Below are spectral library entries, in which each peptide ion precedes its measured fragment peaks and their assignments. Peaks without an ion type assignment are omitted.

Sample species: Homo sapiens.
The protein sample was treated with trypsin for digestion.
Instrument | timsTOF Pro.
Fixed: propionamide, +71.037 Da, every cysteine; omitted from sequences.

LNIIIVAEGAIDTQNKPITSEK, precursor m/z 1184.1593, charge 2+
- 674.372 [1.000] y6
- 737.488 [0.854] b7
- 454.305 [0.466] b4
- 1175.158 [0.380] p-H2O++
- 916.504 [0.299] y8
- 1260.643 [0.299] y11
- 923.560 [0.281] b9
- 649.427 [0.272] b6-NH3
- 1070.607 [0.245] y20++
- 341.218 [0.203] b3
- 363.191 [0.186] y3
- 866.520 [0.165] b8
- 345.139 [0.160] int. DTQ
- 1127.595 [0.129] y10-H2O
- 994.607 [0.116] b10
- 1427.727 [0.116] y13-NH3
- 1630.818 [0.108] y15
Estimated probability: 0.99

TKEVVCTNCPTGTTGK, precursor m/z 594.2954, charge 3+
- 661.351 [1.000] y7
- 564.295 [0.214] y6
- 557.334 [0.210] b5
- 1050.487 [0.157] y10
- 458.260 [0.151] b4
- 835.393 [0.087] y8
- 662.315 [0.074] y12++
- 832.415 [0.070] b7
- 418.204 [0.068] y8++
- 946.473 [0.067] b8
- 463.249 [0.059] y5
- 603.768 [0.047] y11-H2O++
- 328.184 [0.047] int. EVV
- 643.344 [0.046] y7-H2O
Estimated probability: 0.99

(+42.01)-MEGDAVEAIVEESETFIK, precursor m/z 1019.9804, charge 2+
- 645.256 [1.000] b6
- 546.189 [0.650] b5
- 1081.536 [0.467] y9
- 475.151 [0.383] b4
- 982.468 [0.355] y8
- 774.294 [0.313] b7
- 845.331 [0.218] b8
- 724.387 [0.195] y6
- 853.425 [0.194] y7
- 528.182 [0.156] b5-H2O
- 1194.623 [0.156] y10
- 1265.661 [0.133] y11
- 303.102 [0.121] b2
- 756.288 [0.092] b7-H2O
- 1394.688 [0.091] y12
- 738.390 [0.075] y13-H2O++
- 285.092 [0.074] b2-H2O
- 958.413 [0.068] b9
- 260.200 [0.067] y2
- 1186.534 [0.066] b11
- 637.355 [0.051] y5
Estimated probability: 0.99